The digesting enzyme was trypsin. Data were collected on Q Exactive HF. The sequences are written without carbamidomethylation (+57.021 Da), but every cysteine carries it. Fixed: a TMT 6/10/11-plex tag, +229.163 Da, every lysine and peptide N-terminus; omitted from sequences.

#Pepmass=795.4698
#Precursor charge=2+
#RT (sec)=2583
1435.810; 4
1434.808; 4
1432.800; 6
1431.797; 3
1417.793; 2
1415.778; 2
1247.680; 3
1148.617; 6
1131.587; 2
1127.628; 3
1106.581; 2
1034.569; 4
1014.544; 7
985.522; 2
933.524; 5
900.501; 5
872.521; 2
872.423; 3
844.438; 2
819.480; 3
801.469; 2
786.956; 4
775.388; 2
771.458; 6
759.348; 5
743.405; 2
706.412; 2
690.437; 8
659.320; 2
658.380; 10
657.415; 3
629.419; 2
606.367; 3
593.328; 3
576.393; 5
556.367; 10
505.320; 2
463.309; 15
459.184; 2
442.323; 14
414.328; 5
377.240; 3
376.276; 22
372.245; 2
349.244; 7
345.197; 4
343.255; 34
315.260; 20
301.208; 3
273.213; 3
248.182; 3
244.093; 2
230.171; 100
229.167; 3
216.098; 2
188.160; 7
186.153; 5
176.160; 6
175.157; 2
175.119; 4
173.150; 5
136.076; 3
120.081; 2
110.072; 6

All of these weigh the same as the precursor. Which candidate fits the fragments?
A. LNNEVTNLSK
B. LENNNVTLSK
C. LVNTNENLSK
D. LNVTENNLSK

C = LVNTNENLSK. Per candidate, the matched b and y ions number 9 for A, 7 for B, 17 for C and 13 for D.

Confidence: 99%
Fragment annotation: 376.276 = y1, 463.309 = y2, 576.393 = y3, 690.437 = y4, 819.480 = y5, 933.524 = y6, 1034.569 = y7, 1148.617 = y8, 1247.680 = y9, 343.255 = b1, 442.323 = b2, 556.367 = b3, 657.415 = b4, 771.458 = b5, 900.501 = b6, 1014.544 = b7, 1127.628 = b8, 801.469 = y5-H2O, 1131.587 = y8-NH3, 315.260 = a1, 414.328 = a2, 629.419 = a4, 786.956 = parent-NH3^2+, 216.098 = NT internal, 244.093 = NE internal, 459.184 = NTNE internal, 230.171 = cleaved tag